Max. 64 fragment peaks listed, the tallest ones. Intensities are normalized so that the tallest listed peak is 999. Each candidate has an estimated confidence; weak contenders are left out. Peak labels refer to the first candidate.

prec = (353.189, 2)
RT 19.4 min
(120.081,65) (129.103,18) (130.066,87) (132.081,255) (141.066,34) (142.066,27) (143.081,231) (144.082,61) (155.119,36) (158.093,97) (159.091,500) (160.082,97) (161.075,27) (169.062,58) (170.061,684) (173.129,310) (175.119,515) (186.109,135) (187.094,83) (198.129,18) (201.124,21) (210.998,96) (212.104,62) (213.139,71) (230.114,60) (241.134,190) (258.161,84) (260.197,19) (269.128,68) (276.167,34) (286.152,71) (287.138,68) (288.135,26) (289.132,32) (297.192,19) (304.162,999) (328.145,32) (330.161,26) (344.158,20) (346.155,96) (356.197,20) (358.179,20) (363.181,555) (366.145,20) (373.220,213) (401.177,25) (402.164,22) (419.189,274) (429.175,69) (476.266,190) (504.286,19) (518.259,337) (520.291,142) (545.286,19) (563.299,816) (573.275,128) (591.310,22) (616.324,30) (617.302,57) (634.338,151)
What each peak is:
y1 +R: 175.119
y3 +GM: 363.181
y4 +I: 476.266
y5 +S: 563.299
y6 +A: 634.338
b2 +AA: 143.081
b3 +S: 230.114
y1-NH3: 158.093
y2-NH3: 289.132
y3-NH3: 346.155
y5-H2O: 545.286
y6-H2O: 616.324
y6-NH3: 617.302
b3-H2O: 212.104
Ranked matches: {"AASIGMR": 0.99}
Chemical formula: C28H52N10O9S | Matched intensity: 34% | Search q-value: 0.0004 | Protein match: Hypothetical transcriptional regulator (BruAb1_1750, Q57BB6) | Taxon: Brucella abortus | Order not fixed by the main ion series: G5-M6

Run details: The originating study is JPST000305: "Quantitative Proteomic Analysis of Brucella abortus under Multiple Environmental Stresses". Sample organism: Brucella abortus. Conditions of this sample: strain: 104-M; material: cells. The digestion used trypsin. Analysis was carried out on Q Exactive.